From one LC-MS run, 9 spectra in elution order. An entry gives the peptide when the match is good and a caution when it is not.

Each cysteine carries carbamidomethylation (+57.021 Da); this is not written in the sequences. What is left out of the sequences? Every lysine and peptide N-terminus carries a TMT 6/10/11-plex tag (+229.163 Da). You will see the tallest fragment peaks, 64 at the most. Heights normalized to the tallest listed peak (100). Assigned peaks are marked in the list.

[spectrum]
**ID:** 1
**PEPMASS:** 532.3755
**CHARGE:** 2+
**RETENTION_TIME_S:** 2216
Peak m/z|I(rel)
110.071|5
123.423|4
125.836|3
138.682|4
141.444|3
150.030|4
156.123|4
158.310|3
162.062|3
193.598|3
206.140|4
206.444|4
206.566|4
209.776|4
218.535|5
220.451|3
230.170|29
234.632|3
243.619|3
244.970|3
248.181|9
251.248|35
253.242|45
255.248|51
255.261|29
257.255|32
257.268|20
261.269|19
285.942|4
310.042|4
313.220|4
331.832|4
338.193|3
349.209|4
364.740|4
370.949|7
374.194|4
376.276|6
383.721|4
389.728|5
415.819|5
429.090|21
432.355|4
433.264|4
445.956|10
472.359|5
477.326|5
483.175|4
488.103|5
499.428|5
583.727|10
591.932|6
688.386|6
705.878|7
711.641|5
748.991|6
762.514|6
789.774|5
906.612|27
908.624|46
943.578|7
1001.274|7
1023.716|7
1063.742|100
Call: not identified

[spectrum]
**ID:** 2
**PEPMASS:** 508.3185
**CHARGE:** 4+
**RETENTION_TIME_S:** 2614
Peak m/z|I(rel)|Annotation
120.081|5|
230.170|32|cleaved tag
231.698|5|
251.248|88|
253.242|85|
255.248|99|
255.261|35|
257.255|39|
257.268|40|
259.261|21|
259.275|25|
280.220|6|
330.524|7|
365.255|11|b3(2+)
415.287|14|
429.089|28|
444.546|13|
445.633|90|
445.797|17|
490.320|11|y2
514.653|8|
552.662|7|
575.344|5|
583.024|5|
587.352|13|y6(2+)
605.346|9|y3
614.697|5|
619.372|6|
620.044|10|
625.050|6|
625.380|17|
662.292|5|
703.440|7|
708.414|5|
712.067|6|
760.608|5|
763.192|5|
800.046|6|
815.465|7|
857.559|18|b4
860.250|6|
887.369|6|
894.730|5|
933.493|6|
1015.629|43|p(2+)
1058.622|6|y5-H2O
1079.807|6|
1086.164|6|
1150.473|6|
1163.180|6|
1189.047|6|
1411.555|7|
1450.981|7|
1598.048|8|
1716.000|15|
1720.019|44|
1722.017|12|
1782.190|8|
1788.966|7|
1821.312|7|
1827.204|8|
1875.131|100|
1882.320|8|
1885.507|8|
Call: KAAQPNKDNK
Estimated probability: 0.45
Could also be: none of these, probability 0.55

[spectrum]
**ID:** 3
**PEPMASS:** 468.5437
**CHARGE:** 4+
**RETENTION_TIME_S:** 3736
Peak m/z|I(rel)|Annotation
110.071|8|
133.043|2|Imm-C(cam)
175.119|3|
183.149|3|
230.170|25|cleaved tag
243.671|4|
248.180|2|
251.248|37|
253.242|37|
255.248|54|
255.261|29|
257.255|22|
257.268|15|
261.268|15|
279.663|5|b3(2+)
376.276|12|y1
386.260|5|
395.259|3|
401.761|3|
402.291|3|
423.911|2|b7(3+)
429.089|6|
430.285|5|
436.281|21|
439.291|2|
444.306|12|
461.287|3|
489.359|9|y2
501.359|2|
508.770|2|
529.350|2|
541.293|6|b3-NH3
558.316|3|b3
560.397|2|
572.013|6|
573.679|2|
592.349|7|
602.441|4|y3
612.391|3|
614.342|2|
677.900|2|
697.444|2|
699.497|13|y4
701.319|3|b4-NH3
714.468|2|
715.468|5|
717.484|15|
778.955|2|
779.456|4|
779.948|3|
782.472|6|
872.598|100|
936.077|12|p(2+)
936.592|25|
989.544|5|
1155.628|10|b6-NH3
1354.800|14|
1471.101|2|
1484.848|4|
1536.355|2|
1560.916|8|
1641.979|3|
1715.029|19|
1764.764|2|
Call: GRDCPKPIIK
Estimated probability: 0.85
Could also be: none of these, probability 0.15

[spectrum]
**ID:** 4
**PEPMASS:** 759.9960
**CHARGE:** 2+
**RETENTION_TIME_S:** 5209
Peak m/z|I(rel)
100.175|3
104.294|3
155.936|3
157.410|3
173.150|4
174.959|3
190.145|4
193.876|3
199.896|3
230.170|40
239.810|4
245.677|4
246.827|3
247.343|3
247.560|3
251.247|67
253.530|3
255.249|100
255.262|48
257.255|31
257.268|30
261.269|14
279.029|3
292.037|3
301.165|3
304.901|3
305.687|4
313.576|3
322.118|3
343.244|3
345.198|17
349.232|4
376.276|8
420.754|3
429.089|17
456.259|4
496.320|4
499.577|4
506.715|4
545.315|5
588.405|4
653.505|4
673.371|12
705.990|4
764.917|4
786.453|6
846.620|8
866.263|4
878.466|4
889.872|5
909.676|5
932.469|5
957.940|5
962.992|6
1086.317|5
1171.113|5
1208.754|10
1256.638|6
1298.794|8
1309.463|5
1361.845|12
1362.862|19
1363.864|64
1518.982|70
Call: no reliable match

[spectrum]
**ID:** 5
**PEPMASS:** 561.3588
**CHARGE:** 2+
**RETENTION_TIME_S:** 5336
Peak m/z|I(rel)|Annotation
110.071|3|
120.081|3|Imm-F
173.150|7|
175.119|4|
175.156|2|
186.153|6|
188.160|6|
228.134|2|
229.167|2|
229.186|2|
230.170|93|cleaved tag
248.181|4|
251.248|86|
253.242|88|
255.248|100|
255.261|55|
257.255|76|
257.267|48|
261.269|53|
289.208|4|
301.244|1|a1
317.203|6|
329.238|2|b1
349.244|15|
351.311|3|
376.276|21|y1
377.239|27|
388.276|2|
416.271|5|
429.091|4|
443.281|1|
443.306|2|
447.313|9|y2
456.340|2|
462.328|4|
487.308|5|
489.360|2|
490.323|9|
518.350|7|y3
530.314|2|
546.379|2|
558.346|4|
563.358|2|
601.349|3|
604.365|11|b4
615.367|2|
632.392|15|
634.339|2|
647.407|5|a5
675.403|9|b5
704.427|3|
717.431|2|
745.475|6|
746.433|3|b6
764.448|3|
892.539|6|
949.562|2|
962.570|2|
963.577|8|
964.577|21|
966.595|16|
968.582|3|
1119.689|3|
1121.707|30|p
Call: VGFAAAK
Estimated probability: 0.30
Could also be: none of these, probability 0.70

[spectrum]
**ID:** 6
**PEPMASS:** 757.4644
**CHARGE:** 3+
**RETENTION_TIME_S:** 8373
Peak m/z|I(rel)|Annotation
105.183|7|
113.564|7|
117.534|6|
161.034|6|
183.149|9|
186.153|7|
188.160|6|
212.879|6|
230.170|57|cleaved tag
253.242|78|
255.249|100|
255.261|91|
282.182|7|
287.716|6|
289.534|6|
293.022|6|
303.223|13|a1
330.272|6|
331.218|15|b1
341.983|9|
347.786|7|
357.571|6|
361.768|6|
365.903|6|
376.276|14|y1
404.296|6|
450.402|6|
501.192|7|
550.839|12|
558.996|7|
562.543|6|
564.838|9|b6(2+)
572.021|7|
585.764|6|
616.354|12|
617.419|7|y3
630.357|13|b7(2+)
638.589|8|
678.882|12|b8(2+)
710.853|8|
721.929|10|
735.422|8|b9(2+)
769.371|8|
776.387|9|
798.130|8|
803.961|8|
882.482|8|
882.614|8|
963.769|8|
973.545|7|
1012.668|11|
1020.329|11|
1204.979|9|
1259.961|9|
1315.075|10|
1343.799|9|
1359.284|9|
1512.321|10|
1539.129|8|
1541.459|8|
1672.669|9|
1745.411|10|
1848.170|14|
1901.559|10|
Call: TPDDKLMPIAIQLK
Estimated probability: 0.85
Could also be: none of these, probability 0.15

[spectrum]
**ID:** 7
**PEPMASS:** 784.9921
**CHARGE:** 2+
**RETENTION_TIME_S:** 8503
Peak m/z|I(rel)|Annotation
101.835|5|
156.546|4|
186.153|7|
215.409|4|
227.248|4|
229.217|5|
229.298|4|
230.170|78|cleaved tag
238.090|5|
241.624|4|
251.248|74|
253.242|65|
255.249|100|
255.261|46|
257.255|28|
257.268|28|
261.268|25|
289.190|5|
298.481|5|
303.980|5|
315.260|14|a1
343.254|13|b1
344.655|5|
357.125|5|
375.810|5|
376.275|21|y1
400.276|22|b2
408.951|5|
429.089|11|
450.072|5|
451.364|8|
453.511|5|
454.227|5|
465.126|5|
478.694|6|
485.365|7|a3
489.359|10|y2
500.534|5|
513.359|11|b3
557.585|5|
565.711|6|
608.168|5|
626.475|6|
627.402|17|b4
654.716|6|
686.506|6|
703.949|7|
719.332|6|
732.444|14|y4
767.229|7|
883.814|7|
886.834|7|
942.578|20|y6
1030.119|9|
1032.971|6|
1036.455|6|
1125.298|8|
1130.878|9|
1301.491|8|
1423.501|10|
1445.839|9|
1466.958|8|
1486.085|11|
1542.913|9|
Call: LGLNPLNELK
Estimated probability: 0.95

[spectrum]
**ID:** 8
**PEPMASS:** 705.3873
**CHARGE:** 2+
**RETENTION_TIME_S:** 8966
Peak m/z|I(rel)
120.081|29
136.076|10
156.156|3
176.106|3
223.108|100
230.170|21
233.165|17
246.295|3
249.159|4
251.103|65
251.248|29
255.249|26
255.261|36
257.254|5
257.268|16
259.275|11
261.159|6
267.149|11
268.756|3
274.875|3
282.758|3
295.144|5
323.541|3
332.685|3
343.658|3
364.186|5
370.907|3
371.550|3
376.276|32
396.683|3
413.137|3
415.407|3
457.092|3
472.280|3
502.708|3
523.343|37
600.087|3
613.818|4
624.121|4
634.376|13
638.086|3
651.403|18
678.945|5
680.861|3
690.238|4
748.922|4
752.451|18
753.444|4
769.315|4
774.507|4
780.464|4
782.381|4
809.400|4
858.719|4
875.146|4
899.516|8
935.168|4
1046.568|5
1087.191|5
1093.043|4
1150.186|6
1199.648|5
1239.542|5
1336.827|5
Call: unidentified

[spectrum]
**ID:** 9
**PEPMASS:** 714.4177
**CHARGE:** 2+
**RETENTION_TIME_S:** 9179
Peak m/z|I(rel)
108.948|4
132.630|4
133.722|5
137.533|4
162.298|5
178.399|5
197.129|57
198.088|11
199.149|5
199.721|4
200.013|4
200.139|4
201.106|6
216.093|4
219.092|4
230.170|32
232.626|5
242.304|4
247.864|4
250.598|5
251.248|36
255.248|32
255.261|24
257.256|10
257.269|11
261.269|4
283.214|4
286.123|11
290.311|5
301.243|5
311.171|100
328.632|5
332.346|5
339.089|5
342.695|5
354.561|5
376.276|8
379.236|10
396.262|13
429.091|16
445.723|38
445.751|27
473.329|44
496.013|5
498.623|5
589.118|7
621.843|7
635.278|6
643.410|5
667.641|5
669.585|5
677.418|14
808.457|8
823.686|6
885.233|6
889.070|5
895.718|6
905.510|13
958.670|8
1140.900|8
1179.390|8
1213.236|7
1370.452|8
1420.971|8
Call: no confident match

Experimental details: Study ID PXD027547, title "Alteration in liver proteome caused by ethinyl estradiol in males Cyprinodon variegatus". Source species: Cyprinodon variegatus. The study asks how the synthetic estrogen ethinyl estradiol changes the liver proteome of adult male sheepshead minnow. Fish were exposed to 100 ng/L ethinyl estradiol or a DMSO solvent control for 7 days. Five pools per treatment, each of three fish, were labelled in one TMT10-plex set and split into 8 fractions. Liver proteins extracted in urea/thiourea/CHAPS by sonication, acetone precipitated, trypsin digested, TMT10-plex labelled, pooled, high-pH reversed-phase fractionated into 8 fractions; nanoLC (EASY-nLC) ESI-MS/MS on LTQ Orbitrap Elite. Conditions of this sample: run type: fraction series; material: liver; sex: male; TMT mix: 5 ethinyl estradiol 100 ng/L pools and 5 solvent control (DMSO) pools; time: 7 days exposure. Proteins were subjected to digestion with trypsin. The peptides were measured on LTQ Orbitrap Elite.